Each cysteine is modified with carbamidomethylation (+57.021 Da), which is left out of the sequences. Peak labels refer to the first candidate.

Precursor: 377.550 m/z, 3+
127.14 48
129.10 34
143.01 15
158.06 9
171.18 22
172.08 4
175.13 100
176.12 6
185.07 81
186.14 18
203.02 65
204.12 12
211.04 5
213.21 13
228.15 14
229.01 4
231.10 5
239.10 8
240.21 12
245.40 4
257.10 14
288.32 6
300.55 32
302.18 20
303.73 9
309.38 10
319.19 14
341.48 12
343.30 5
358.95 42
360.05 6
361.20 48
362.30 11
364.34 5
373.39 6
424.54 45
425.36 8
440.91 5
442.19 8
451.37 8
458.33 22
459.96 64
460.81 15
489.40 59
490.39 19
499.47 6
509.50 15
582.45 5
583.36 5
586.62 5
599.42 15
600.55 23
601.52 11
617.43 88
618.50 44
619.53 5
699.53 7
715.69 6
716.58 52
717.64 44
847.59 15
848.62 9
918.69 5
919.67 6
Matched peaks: 175.13 is y_1 +R, 361.20 is y_3 +GE, 489.40 is y_4 +K, 245.40 is y_4^2, 617.43 is y_5 +Q, 309.38 is y_5^2, 716.58 is y_6 +V, 358.95 is y_6^2, 847.59 is y_7 +M, 424.54 is y_7^2, 918.69 is y_8 +A, 459.96 is y_8^2, 509.50 is y_9^2 +V, 213.21 is b_2 +IV, 343.30 is y_3-H2O, 185.07 is a_2, 362.30 is y_3+i, 490.39 is y_4+i, 618.50 is y_5+i, 848.62 is y_7+i
Candidate: IVAMVQKGER
Assignment confidence: 99%
Runners-up: none close
Modifications: none
Intensity explained: 54%
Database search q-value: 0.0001
Protein match: RNA polymerase sigma factor RpoD (rpoD, A0A2N9AYB8)
Protein positions: 414-423
Precursor neutral mass: 1129.628 Da

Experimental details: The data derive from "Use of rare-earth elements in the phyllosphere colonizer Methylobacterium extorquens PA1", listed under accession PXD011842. The sample is from Methylorubrum extorquens PA1. Digestion: trypsin. Spectra were recorded on Orbitrap Fusion using HCD fragmentation. Fragment m/z values are accurate only to about 0.5.